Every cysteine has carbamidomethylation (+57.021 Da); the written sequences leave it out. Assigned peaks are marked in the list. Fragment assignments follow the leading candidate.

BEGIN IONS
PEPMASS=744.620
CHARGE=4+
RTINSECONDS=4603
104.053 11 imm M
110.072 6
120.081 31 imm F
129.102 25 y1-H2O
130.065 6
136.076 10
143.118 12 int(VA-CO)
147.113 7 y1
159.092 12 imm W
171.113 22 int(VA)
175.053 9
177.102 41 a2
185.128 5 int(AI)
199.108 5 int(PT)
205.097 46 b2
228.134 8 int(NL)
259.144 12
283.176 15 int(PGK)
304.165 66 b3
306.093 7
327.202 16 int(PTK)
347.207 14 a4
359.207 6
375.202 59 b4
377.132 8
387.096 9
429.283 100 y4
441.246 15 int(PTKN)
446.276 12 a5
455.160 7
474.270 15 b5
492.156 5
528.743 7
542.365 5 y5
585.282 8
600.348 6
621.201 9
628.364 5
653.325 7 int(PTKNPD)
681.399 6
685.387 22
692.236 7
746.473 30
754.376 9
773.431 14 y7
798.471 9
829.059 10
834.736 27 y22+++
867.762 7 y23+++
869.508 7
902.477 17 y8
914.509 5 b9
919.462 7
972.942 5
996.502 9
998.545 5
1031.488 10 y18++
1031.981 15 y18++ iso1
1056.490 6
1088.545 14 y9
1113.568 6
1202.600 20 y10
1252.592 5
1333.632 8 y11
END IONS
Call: GFVAVPTKNPDGTMNLMNWECAIPGKK
Confidence: 0.99
Alternative assignments: none close
Molecular formula: C131H207N35O38S3 | Calculated monoisotopic mass: 2974.4503 Da | Precursor neutral mass: 2974.451 Da | Order not shown by the fragments: G1-F2, P6-N9, P10-L16, C21-A22, P24-K26

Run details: The sample is from Homo sapiens. Experimental condition: extract: whole proteome; method: triplex SILAC (light/medium/heavy), basic reversed-phase fractionation, Q Exactive; silac mix: light DMSO, medium lenalidomide 1 uM, heavy lenalidomide 10 uM; fraction: 02. The fragmentation method was HCD.